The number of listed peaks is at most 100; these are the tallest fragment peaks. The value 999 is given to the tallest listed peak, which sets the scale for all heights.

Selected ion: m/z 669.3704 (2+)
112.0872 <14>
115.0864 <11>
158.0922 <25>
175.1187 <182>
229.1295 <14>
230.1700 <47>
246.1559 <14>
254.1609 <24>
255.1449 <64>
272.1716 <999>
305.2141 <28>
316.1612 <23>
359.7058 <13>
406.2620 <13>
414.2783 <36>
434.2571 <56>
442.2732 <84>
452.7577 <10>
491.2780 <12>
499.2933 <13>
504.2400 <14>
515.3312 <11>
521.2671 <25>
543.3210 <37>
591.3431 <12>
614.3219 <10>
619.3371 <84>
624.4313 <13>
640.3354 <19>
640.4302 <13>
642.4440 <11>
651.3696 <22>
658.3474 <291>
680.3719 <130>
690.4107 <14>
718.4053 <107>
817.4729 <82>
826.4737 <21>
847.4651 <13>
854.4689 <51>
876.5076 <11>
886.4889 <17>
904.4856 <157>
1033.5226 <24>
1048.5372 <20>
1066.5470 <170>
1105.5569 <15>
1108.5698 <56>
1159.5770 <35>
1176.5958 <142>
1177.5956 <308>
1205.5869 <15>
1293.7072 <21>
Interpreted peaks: immonium R-NH3 at 112.0872; y1-NH3 at 158.0922; y1 at 175.1187; y2-NH3 at 229.1295; y2 at 246.1559; cleaved tag at 305.2141; y3-NH3 at 316.1612; a1 at 406.2620; b1 at 434.2571; b2 at 491.2780; y5-NH3 at 504.2400; y5 at 521.2671; a3 at 591.3431; b3 at 619.3371; a4 at 690.4107; b4 at 718.4053; b5 at 817.4729; y8 at 847.4651; b6-H2O at 886.4889; y9 at 904.4856
Possible sequences:
#1 [TMTpro]-EGQVVSTSAR (prob. 99%)
Elemental formula: C49[13C]7H97N15[15N]2O20; Matched intensity: 25%; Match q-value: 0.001; Protein match: Titin (Ttn, A2ASS6); Residues: 34386-34395; Measured neutral mass: 1336.726 Da; Stretches of unproven order: S6-S8

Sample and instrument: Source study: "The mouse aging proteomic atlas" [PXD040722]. In terms of species, the sample is from Mus musculus. Conditions of this sample: strain: C57BL/6J; genotype: wild type; mixed in run: ages 6, 15, 24 and 30 months. The digestion used trypsin. Instrument = Orbitrap Fusion Lumos.